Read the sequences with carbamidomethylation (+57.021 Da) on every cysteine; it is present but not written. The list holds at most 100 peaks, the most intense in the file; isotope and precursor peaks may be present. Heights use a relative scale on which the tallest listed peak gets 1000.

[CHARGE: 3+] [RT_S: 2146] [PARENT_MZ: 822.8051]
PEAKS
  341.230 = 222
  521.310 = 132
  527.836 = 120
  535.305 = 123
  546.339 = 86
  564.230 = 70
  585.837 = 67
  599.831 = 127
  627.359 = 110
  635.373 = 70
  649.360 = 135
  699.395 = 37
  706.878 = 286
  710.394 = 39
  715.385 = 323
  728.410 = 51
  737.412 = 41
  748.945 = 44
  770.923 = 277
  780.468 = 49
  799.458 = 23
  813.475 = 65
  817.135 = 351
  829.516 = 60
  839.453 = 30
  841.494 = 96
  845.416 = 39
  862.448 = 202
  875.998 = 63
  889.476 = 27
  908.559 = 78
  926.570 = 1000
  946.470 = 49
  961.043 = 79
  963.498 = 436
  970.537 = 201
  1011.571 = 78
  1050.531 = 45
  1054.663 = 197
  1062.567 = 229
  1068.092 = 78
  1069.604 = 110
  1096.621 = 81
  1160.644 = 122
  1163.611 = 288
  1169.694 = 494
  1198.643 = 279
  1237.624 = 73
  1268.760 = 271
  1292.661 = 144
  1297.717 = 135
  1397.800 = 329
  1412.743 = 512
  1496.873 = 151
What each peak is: none
Top hit: unknown

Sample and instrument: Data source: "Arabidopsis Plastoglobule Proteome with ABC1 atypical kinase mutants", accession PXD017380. The sample is from Arabidopsis thaliana. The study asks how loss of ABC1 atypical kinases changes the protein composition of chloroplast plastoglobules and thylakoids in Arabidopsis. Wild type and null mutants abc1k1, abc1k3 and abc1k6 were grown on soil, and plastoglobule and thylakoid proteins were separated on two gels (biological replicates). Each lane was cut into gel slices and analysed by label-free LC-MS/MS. Thylakoids pelleted from leaf homogenate; plastoglobules released by sonication and floated on sucrose, lyophilized; SDS-PAGE, lanes cut into 7 or 9 slices, in-gel trypsin digestion; label-free nano-LC-MS/MS on Q Exactive. Recorded for this sample: strain: Col-0; time: 2.5 weeks growth; medium: soil, 16 hour photoperiod. Enzymatic digestion was performed using trypsin. The data come from Q Exactive.